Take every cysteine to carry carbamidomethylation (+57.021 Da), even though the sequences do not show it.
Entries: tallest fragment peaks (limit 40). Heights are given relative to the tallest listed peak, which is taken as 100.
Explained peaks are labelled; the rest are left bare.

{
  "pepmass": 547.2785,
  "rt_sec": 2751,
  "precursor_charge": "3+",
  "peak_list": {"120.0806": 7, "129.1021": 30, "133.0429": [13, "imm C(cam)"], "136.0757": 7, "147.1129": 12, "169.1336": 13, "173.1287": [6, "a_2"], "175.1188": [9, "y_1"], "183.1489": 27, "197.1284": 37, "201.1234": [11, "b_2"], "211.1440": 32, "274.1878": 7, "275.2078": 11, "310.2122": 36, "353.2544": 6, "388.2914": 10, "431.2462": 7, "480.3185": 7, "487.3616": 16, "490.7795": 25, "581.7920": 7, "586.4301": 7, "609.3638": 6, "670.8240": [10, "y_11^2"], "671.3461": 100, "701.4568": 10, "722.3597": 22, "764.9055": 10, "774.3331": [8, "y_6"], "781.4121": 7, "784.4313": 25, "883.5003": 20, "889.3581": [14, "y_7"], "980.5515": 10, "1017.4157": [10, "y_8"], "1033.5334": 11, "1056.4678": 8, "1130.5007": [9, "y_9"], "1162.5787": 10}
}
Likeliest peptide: LSVPIIQN[Deamidated]SQCSHR (prob. 0.85)
Modified residues: deamidation on N8 | Molecular formula: C68H114N22O23S | Monoisotopic mass: 1638.8148 Da

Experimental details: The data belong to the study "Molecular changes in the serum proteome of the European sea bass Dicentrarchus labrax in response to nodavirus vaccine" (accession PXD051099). Species sampled: Dicentrarchus labrax. Sample details: material: blood serum. The digesting enzyme was trypsin. The instrument used was Orbitrap Exploris 480.